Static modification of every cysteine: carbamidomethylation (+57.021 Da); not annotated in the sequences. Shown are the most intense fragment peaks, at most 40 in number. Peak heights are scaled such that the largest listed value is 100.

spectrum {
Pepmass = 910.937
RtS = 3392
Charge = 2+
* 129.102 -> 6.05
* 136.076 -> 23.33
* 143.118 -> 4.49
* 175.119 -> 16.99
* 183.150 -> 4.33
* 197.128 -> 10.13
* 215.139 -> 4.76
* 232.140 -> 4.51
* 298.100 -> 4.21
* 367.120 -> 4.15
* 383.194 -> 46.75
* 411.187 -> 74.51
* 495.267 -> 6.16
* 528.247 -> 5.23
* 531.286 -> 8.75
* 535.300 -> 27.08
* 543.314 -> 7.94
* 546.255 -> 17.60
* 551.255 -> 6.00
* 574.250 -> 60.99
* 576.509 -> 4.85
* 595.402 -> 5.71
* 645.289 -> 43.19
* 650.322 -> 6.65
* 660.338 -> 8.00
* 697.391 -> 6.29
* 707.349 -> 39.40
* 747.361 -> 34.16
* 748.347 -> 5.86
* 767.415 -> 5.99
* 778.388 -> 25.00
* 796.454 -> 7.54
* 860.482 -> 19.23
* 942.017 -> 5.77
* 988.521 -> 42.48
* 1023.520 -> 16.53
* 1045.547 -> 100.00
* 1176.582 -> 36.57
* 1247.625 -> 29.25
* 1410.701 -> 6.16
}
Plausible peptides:
1. [Gln->pyro-Glu]-QEGLYAMGPLAGDNFVR [confident, 99%]
Molecular formula: C81H121N21O25S | Theoretical neutral mass: 1819.8563 Da | Share of listed intensity explained: 76% | Backbone bonds with an ion: 11 of 16 | Organism: Homo sapiens
Fragment assignments: Imm-Y = 136.076 | y1 = 175.119 | b3 = 298.100 | a4 = 383.194 | b4 = 411.187 | y4 = 535.300 | a5 = 546.255 | b5 = 574.250 | b6 = 645.289 | y5 = 650.322 | y6 = 707.349 | y7 = 778.388 | y9 = 988.521 | y10 = 1045.547 | y11 = 1176.582 | y12 = 1247.625 | y13 = 1410.701

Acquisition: Organism: Homo sapiens. Digestion was done with trypsin. Note that fragmentation was by HCD.